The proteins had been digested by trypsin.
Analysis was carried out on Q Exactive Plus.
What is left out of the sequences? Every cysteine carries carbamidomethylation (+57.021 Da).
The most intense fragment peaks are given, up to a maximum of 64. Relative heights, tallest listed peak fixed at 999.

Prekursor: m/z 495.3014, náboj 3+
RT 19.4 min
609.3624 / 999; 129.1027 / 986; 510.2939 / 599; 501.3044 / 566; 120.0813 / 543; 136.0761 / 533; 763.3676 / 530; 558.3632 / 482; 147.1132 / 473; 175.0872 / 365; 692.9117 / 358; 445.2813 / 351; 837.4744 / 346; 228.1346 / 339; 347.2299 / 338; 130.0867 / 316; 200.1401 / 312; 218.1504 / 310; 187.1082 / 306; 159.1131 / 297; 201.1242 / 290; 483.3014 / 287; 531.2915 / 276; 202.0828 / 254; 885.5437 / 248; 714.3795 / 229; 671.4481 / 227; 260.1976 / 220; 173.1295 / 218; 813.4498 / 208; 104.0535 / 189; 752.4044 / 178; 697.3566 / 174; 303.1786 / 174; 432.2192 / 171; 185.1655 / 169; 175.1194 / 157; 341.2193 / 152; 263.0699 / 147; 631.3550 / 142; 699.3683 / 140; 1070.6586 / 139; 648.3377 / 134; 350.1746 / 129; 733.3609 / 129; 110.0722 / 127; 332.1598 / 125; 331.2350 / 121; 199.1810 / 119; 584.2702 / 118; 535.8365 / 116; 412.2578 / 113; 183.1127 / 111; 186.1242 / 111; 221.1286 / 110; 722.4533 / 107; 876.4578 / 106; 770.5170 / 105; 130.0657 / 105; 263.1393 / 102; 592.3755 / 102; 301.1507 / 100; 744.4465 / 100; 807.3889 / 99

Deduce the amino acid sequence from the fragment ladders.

Precursor: m/z 495.3014; charge: 3+; neutral mass: 1482.882 Da.

Here is the y series, read from the C-terminus and starting from water plus a proton (19.018):
y1 147.1132: +128.0954 = K
y2 218.1504: +71.0372 = A
y3 331.2350: +113.0846 = L/I
y4 445.2813: +114.0463 = N
y5 558.3632: +113.0819 = L/I
y6 671.4481: +113.0849 = L/I
y7 770.5170: +99.0689 = V
y8 885.5437: +115.0267 = D
y10 1070.6586: +185.1149 = a gap that may be G + K (this step gives no order)
Step from the last y ion to MH+: 413.23 = an unread stretch

Series: b; read from: N-terminus; start: a proton (1.007):
b2 187.1082: +186.1009 = a gap that may be S + V (this step gives no order)
b3 301.1507: +114.0425 = N
b(n) 714.3795: +413.2288 = an unread stretch
b(n) 813.4498: +99.0703 = V

From b 301.1507, y 1070.6586 and the neutral mass: 113.09 = L/I

The steps fix {186.1009}NL{185.1149}DVLLNLAK, where a mass stands for residues that they leave open. L = Leu or Ile.

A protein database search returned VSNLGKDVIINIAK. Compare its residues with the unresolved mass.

186.1009 = VS (calculated 186.100)
185.1149 = GK (calculated 185.116)
Calculated mass 1482.877 Da; observed 1482.882 Da.

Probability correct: 0.99
Interpreted peaks: y1-H2O (129.1027), y1-NH3 (130.0867), y1 (147.1132), a2 (159.1131), b2 (187.1082), y2-H2O (200.1401), y2-NH3 (201.1242), y2 (218.1504), b3 (301.1507), y3 (331.2350), int IIN (341.2193), int INIA (412.2578), y4 (445.2813), y10 2+ (535.8365), y5 (558.3632), y11 2+ (592.3755), y6 (671.4481), y13 2+ (692.9117), b7-NH3 (697.3566), b7 (714.3795), y7 (770.5170), b8 (813.4498), y8 (885.5437), y10 (1070.6586)